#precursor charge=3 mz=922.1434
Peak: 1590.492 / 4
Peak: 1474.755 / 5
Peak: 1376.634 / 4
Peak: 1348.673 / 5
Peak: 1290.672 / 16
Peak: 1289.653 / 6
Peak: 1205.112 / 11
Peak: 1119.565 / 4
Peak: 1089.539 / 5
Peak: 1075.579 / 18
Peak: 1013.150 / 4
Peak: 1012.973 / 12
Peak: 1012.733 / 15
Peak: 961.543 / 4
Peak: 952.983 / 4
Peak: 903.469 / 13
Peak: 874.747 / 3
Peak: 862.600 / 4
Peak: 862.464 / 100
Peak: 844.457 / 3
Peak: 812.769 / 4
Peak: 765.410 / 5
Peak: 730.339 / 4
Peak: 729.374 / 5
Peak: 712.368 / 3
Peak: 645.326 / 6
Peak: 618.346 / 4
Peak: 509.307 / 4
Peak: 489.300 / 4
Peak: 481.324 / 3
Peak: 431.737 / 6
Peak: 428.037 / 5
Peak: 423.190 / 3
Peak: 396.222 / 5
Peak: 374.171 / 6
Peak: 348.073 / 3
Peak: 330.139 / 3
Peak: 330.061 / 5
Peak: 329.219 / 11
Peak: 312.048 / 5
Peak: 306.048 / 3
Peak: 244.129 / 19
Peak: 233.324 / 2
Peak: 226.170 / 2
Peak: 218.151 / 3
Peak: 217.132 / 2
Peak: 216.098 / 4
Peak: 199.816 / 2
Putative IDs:
1. SVGLGLMGFHSFLQSQNVPFESALAK, fairly high
Mods: none
Molecular formula: C126H194N32O36S
Precursor error: +1.1 ppm
Intensity explained: 62%
Bond coverage: 12 of 25
Organism: Caulobacter vibrioides
Order not fixed by the main ion series: S1-V2, L4-L6, M7-F9, H10-Q14, S15-Q16, S22-L24, A25-K26
Peaks accounted for:
QS internal 216.098
y(2) 218.151
b(3) 244.129
SQN internal 330.139
PFE internal 374.171
b(5)-H2O 396.222
y(8)++ 431.737
y(5) 489.300
b(6)-H2O 509.307
y(6) 618.346
PFESAL internal 645.326
b(14)-NH3++ 729.374
y(7) 765.410
y(8)-H2O 844.457
b(9) 862.464
y(9) 961.543
y(10) 1075.579
y(20)++ 1119.565
y(24)++ 1289.653
y(12) 1290.672
b(14) 1474.755

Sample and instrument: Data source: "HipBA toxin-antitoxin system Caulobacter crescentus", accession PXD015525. Biological source: Caulobacter vibrioides NA1000. Proteolysis: trypsin. Mass spectrometer Q Exactive, fragmentation HCD.